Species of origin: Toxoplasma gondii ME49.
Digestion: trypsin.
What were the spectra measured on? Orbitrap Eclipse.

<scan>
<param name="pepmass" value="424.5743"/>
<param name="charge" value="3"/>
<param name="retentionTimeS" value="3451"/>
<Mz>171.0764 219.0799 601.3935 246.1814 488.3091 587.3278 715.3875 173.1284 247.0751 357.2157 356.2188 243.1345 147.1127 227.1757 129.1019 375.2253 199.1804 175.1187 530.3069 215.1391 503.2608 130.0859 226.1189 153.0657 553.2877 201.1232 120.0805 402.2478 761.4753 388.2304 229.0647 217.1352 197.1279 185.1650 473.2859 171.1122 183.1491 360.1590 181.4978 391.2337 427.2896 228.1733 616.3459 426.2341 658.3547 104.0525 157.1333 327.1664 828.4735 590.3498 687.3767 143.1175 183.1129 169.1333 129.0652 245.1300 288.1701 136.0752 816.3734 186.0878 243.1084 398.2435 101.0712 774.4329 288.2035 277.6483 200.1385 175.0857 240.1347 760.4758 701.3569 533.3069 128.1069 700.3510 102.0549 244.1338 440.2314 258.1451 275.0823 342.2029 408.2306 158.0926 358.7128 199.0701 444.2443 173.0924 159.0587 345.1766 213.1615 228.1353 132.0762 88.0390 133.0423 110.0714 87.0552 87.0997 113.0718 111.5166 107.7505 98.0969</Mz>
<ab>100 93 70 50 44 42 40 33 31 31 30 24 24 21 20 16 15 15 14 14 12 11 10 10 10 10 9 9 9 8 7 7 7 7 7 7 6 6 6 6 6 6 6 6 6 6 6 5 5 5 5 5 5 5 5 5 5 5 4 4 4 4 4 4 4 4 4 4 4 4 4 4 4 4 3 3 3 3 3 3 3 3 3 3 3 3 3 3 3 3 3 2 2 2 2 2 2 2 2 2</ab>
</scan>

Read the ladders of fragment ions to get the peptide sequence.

The uncharged mass of the precursor at m/z 424.5743 (3+) is 1270.701 Da.

The y-ion series, read from the C-terminus, with a start of 19.018 (water plus a proton):
y1 175.1187: +156.1009 = R
y2 288.2035: +113.0848 = L/I
y3 402.2478: +114.0443 = N
y4 473.2859: +71.0381 = A
y5 530.3069: +57.0210 = G
y6 587.3278: +57.0209 = G
y7 658.3547: +71.0269 = A
y8 715.3875: +57.0328 = G
y9 828.4735: +113.0860 = L/I
Intact peptide (MH+) less the final y ion: 443.23 = an unread stretch

Reading the b ions from the N-terminus, with a proton (1.007) as the start:
b2 201.1232: +200.1159 = a gap that could be L/I + S, or T + V
b3 258.1451: +57.0219 = G
b4 345.1766: +87.0315 = S
b5 444.2443: +99.0677 = V

Result: [200.1159]GSVLGAGGANLR, incomplete where a mass is shown. Each L may be isoleucine.

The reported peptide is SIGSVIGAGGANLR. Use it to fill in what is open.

Gap 200.1159 -> SI (200.116)
Total: 1270.699 Da calculated, 1270.701 Da from the precursor.

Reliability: very high
Marked peaks: y1 = 175.1187, y2 = 288.2035, y3 = 402.2478, y4 = 473.2859, y5 = 530.3069, y6 = 587.3278, y7 = 658.3547, y8 = 715.3875, y9 = 828.4735, b2 = 201.1232, b3 = 258.1451, b4 = 345.1766, b5 = 444.2443, y1-NH3 = 158.0926, b2-H2O = 183.1129, b3-H2O = 240.1347, b4-H2O = 327.1664, b5-H2O = 426.2341, a2 = 173.1284, imm. N = 87.0552